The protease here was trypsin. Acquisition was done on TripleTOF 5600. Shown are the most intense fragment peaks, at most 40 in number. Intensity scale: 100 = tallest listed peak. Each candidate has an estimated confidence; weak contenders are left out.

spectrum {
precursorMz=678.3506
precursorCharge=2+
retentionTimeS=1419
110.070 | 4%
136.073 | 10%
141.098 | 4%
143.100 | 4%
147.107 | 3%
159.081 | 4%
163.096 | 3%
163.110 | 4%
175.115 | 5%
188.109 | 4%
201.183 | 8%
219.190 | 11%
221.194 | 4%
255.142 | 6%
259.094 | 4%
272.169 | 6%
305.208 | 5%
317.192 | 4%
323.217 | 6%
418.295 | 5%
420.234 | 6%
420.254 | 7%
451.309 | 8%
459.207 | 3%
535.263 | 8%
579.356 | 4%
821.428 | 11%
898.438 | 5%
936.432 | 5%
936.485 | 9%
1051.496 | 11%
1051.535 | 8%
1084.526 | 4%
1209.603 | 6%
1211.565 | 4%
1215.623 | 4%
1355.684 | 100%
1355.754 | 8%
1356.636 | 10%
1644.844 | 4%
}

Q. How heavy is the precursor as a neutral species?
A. Using (m/z − 1.00728) × 2, the mass is 1354.687 Da.

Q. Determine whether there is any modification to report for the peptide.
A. Yes, it has an iTRAQ 8-plex tag on the N-terminus.

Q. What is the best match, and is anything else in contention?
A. (+304.21)-DDSYLWPR
Certainty: 0.99
Other contenders: none

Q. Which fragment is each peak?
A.
immonium Y 136.073
y1 175.115
y2-NH3 255.142
y2 272.169
whole tag 305.208
b1 420.234
b2 535.263
y6 821.428
b5 898.438
y7 936.432
b6 1084.526
precursor 1355.684

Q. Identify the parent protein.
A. Mitogen-activated protein kinase (Ahy_B03g061716, A0A444ZRX3), residues 88 to 95; number of other genes with the same peptide: 1.

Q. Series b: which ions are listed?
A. b1, b2, b5 and b6.

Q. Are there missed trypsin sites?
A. No site was missed.

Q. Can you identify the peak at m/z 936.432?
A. What appears at m/z 936.432 is y7, namely the last 7 residues (DSYLWPR), charge 1+.